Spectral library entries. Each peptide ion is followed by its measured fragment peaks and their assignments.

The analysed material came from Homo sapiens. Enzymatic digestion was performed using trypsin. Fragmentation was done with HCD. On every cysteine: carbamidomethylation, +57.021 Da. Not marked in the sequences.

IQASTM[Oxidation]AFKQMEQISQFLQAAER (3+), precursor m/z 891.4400
101.071 83 Q immonium
120.081 379 F immonium
129.102 222
131.118 326
136.075 63
155.081 57
175.119 288 y1
177.102 54
197.127 63
201.123 61 IS internal
205.097 63
214.155 48 a2
216.098 73 SQ internal
225.124 182 b2-NH3
240.098 46
242.150 717 b2
262.117 50
299.136 47
311.127 55
313.188 140 b3
381.191 70
389.149 70 QME internal
395.202 186
446.236 224 y4
574.291 255 y5
589.235 49
687.380 270 y6
688.374 77
710.340 45
781.378 149
834.446 544 y7
894.463 61
962.505 308 y8
1019.535 49
1032.499 49 y9-NH3
1049.538 999 y9
1162.612 240 y10
1290.663 152 y11
1419.700 53 y12
1550.757 61 y13
Confidence: 90%
Next best: IQASTMAFKQM[Oxidation]EQISQFLQAAER 10%

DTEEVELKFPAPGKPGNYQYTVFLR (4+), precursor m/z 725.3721
136.076 402 Y immonium
141.102 173 PA-CO internal
144.065 379
155.081 120 PG internal
169.097 170 PA internal
175.119 325 y1
186.124 257 GK internal
189.087 571 a2
199.071 324 b2-H2O
201.123 177 TV internal
217.082 320 b2
229.118 220 EV internal
242.186 159 LK internal
259.093 179 EE internal
283.176 661 PGK internal
328.114 232 b3-H2O
358.161 158 EEV internal
371.738 113
435.272 146 y3
475.167 192 b4
534.341 123 y4
628.304 136
635.388 270 y5
679.349 196 y11++
679.850 211 y11++ isotope
743.386 109
760.396 124
798.451 350 y6
820.434 564 y14++
847.428 265
856.455 115
904.478 169 y16++
926.511 173 y7
946.496 209
978.012 120 y17++
1059.580 111
1089.577 109 y8
1115.554 108
1260.637 148 y10
1357.691 999 y11
Confidence: 99%